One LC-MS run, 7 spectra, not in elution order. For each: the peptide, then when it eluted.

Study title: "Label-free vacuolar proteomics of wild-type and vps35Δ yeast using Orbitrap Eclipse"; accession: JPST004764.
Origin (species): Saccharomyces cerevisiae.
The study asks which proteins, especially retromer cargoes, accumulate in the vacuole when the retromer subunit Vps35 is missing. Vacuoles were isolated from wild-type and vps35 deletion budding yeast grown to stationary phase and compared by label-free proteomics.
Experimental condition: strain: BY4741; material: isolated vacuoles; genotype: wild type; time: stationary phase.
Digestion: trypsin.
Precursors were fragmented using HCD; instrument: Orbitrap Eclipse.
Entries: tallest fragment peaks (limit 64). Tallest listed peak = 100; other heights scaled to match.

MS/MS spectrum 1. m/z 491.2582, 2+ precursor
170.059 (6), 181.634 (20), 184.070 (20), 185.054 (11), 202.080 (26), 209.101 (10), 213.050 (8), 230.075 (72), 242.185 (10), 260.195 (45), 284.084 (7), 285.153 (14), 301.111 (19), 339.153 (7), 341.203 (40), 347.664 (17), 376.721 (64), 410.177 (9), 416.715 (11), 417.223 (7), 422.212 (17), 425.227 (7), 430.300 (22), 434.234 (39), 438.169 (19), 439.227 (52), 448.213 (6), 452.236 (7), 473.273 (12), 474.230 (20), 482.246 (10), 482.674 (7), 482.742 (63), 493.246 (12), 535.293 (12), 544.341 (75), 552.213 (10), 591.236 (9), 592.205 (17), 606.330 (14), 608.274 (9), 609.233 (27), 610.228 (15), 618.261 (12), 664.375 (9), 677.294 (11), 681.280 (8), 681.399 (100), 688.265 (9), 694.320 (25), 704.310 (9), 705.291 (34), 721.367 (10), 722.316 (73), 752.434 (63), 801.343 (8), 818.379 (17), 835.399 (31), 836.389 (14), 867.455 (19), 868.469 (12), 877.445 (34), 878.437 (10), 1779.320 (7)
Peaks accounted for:
mz,ion
260.20,y2 +LK
430.30,y4 +GL
544.34,y5 +N
681.40,y6 +H
341.20,y6^2
752.43,y7 +A
376.72,y7^2
867.46,y8 +D
434.23,y8^2
230.08,b2 +ND
301.11,b3 +A
438.17,b4 +H
552.21,b5 +N
609.23,b6 +G
722.32,b7 +L
835.40,b8 +L
242.19,y2-H2O
664.38,y6-NH3
425.23,y8-H2O^2
213.05,b2-NH3
284.08,b3-NH3
592.21,b6-NH3
704.31,b7-H2O
705.29,b7-NH3
818.38,b8-NH3
202.08,a2
410.18,a4
694.32,a7
482.25,prec-H2O^2
482.74,prec-NH3^2
209.10,int AH
285.15,int NGL
422.21,int HNGL
Potential peptides:
1) NDAHNGLLK (confidence 0.99)
Elution time: 7.7 minutes

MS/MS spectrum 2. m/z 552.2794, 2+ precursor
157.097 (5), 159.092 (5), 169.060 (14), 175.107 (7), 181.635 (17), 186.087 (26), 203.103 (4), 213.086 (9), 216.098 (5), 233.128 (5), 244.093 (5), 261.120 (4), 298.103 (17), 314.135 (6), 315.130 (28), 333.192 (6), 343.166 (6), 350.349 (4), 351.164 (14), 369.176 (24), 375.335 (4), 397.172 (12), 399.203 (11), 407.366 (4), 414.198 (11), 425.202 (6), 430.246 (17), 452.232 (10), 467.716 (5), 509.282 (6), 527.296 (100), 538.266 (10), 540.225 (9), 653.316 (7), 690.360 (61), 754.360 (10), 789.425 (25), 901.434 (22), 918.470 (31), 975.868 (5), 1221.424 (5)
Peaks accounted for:
mz,ion
333.19,y2 +WK
430.25,y3 +P
527.30,y4 +P
690.36,y5 +Y
789.43,y6 +V
918.47,y7 +E
186.09,b2 +AN
315.13,b3 +E
414.20,b4 +V
901.43,y7-NH3
169.06,b2-NH3
298.10,b3-NH3
397.17,b4-NH3
216.10,int NE-CO
233.13,int YP-CO
244.09,int NE
261.12,int YP
159.09,W immonium
Potential peptides:
1) ANEVYPPWK (confidence 0.99)
Elution time: 31.2 minutes

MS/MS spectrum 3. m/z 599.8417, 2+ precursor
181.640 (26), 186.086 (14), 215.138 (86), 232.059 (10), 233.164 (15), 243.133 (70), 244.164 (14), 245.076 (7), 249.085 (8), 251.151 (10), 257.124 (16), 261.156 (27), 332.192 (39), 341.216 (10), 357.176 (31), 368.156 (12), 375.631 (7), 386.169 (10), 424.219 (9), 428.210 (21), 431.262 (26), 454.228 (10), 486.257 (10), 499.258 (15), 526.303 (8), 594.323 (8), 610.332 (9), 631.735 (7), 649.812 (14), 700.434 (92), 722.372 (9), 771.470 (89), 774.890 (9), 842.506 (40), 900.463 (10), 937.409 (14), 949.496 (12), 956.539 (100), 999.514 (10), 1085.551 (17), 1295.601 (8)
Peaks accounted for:
mz,ion
261.16,y3 +GGK
332.19,y4 +A
431.26,y5 +V
700.43,y8 +VGL
771.47,y9 +A
842.51,y10 +A
956.54,y11 +N
243.13,b2 +LE
357.18,b3 +N
428.21,b4 +A
215.14,a2
186.09,int NA
257.12,int NAA
341.22,int AVGL
386.17,int ENAA
Potential peptides:
1) LENAAVGLVAGGK (confidence 0.99)
Elution time: 30.1 minutes

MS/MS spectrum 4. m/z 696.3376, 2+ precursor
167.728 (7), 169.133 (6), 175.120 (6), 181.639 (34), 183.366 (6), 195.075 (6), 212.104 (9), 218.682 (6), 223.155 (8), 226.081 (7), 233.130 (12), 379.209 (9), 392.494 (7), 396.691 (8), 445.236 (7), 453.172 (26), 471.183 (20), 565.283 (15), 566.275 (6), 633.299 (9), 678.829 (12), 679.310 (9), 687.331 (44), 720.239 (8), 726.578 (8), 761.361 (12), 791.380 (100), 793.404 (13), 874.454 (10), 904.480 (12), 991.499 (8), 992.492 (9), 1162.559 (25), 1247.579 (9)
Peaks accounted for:
mz,ion
175.12,y1 +R
379.21,y3 +GF
565.28,y4 +W
791.38,y6 +PE
904.48,y7 +L
991.50,y8 +S
1162.56,y10 +GN
212.10,b2-H2O
471.18,b5-NH3
687.33,prec-H2O^2
Potential peptides:
1) QTGNSLPEWGFR (confidence 0.99)
Elution time: 43.0 minutes

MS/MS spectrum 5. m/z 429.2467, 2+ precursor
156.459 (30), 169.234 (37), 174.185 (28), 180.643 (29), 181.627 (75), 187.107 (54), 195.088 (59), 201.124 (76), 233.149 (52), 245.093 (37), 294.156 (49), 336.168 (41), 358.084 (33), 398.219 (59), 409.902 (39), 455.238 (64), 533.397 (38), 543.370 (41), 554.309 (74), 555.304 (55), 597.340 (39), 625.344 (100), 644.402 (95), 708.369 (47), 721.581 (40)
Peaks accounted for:
mz,ion
233.15,y2 +TL
597.34,y6
398.22,b3 +FIH
455.24,b4 +G
554.31,b5 +V
625.34,b6 +A
294.16,int HGV
Potential peptides:
1) FIHGVATL (confidence 0.98)
Elution time: 33.7 minutes

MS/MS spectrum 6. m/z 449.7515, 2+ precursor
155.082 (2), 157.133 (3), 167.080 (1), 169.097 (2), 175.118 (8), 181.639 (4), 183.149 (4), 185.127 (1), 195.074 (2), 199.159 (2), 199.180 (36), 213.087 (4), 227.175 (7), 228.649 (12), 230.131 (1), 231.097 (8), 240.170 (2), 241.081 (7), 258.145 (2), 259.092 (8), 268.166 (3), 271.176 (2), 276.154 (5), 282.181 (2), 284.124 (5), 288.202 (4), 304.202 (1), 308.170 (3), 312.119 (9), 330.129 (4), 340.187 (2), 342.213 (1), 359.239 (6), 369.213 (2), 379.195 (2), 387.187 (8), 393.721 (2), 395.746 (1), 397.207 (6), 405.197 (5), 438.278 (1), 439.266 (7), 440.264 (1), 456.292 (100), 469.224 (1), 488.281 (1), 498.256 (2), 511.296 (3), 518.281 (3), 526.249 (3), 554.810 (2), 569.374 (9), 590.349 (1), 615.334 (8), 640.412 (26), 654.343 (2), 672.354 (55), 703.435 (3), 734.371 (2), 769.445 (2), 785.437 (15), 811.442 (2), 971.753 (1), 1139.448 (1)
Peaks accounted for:
mz,ion
175.12,y1 +R
288.20,y2 +I
359.24,y3 +A
456.29,y4 +P
228.65,y4^2
569.37,y5 +L
640.41,y6 +A
259.09,b2 +EE
330.13,b3 +A
271.18,y2-NH3
342.21,y3-NH3
438.28,y4-H2O
439.27,y4-NH3
241.08,b2-H2O
312.12,b3-H2O
231.10,a2
157.13,int AL-CO
169.10,int PA
185.13,int AL
282.18,int ALP
Potential peptides:
1) EEALPAIR (confidence 0.99)
Elution time: 25.2 minutes

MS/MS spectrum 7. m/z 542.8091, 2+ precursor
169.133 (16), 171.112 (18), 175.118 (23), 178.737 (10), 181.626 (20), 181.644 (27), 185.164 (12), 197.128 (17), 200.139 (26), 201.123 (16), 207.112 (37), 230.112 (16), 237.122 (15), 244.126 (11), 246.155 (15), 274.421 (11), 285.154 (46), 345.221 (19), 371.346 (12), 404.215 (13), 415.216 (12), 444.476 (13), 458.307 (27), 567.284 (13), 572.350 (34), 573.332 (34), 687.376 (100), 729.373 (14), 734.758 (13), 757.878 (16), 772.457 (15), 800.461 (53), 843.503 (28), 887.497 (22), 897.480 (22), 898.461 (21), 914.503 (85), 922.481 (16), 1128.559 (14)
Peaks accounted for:
mz,ion
175.12,y1 +R
246.16,y2 +A
345.22,y3 +V
458.31,y4 +L
573.33,y5 +D
687.38,y6 +N
800.46,y7 +L
914.50,y8 +N
171.11,b2 +GI
285.15,b3 +N
897.48,y8-NH3
Potential peptides:
1) GINLNDLVAR (confidence 0.99)
Elution time: 43.8 minutes